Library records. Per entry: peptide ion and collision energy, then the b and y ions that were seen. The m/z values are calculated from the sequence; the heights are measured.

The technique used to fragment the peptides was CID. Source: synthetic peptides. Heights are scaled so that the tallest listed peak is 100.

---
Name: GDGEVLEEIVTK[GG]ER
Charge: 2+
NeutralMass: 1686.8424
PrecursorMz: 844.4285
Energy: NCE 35
mz_values: [304.162, 359.120, 458.188, 546.299, 559.296, 571.272, 615.838, 647.347, 665.372, 700.315, 729.894, 746.416, 758.404, 815.918, 829.357, 859.500, 942.441, 988.542, 1041.510, 1117.585, 1142.558, 1230.669, 1329.737, 1384.695, 1513.738]
intensity_values: [12.0, 3.0, 7.0, 45.0, 1.0, 8.0, 3.0, 100.0, 8.0, 10.0, 3.0, 76.0, 13.0, 6.0, 12.0, 40.0, 27.0, 52.0, 28.0, 60.0, 15.0, 48.0, 7.0, 14.0, 8.0]
ann: ["y(2)", "b(4)", "b(5)", "y(3)", "y(8) 2+", "b(6)", "y(9) 2+", "y(4)", "y(10) 2+", "b(7)", "y(11) 2+", "y(5)", "y(12) 2+", "y(13) 2+", "b(8)", "y(6)", "b(9)", "y(7)", "b(10)", "y(8)", "b(11)", "y(9)", "y(10)", "b(12)", "b(13)"]

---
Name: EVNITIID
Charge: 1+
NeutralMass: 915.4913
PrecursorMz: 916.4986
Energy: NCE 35
mz_values: [343.161, 456.245, 461.261, 557.293, 670.377, 688.388, 783.461]
intensity_values: [3.4, 10.3, 3.4, 13.8, 96.5, 3.4, 100.0]
ann: ["b(3)", "b(4)", "y(4)", "b(5)", "b(6)", "y(6)", "b(7)"]

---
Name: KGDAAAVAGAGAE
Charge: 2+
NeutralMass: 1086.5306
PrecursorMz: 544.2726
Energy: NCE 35
mz_values: [219.098, 257.635, 301.151, 347.156, 371.198, 372.188, 435.227, 443.225, 470.746, 475.215, 514.262, 613.330, 645.320, 716.357, 741.389, 869.448]
intensity_values: [15.4, 10.3, 5.1, 12.8, 2.6, 7.7, 46.1, 25.6, 7.7, 33.3, 12.8, 51.3, 15.4, 7.7, 64.1, 100.0]
ann: ["y(2)", "b(6) 2+", "b(3)", "y(4)", "b(9) 2+", "b(4)", "b(11) 2+", "b(5)", "b(12) 2+", "y(6)", "b(6)", "b(7)", "y(8)", "y(9)", "b(9)", "b(11)"]

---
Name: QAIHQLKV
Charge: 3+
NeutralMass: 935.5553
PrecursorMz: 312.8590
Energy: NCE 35
mz_values: [118.086, 225.627, 244.166, 246.181, 289.656, 313.187, 359.265, 369.237, 404.756, 410.245, 487.324]
intensity_values: [7.7, 7.7, 23.1, 7.7, 7.7, 30.8, 7.7, 100.0, 23.1, 30.8, 15.4]
ann: ["y(1)", "b(4) 2+", "y(4) 2+", "y(2)", "b(5) 2+", "b(3)", "y(3)", "y(6) 2+", "y(7) 2+", "b(7) 2+", "y(4)"]

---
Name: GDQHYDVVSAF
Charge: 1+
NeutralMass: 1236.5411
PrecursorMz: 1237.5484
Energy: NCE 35
mz_values: [438.173, 601.237, 716.263, 815.332, 914.400, 1001.432, 1065.500, 1072.469]
intensity_values: [9.4, 15.6, 21.9, 62.5, 100.0, 21.9, 9.4, 50.0]
ann: ["b(4)", "b(5)", "b(6)", "b(7)", "b(8)", "b(9)", "y(9)", "b(10)"]

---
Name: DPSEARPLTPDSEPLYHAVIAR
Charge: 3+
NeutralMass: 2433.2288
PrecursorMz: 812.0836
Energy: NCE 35
mz_values: [300.119, 333.706, 359.240, 415.238, 429.162, 458.309, 484.246, 500.199, 520.306, 529.346, 590.286, 628.343, 633.802, 656.300, 666.405, 698.323, 734.383, 753.353, 784.907, 803.391, 829.468, 841.449, 866.437, 884.923, 889.975, 942.552, 953.453, 967.484, 968.026, 988.971, 1003.545, 1038.505, 1039.605, 1064.537, 1095.047, 1111.582, 1130.566, 1168.647, 1179.564, 1255.679, 1395.639, 1467.759]
intensity_values: [2.9, 8.6, 5.7, 5.7, 8.6, 11.4, 8.6, 5.7, 100.0, 31.4, 2.9, 31.4, 2.9, 14.3, 54.3, 14.3, 22.9, 8.6, 25.7, 62.8, 31.4, 11.4, 11.4, 11.4, 11.4, 14.3, 14.3, 37.1, 22.9, 8.6, 11.4, 14.3, 62.8, 11.4, 5.7, 8.6, 5.7, 5.7, 14.3, 5.7, 28.6, 2.9]
ann: ["b(3)", "y(6) 2+", "y(3)", "y(7) 2+", "b(4)", "y(4)", "b(9) 2+", "b(5)", "y(9) 2+", "y(5)", "b(11) 2+", "y(11) 2+", "b(12) 2+", "b(6)", "y(6)", "b(13) 2+", "y(13) 2+", "b(7)", "y(14) 2+", "b(15) 2+", "y(7)", "y(15) 2+", "b(8)", "b(16) 2+", "y(16) 2+", "y(8)", "b(17) 2+", "b(9)", "y(17) 2+", "b(18) 2+", "y(18) 2+", "b(19) 2+", "y(9)", "b(10)", "b(20) 2+", "y(20) 2+", "b(21) 2+", "y(10)", "b(11)", "y(11)", "b(13)", "y(13)"]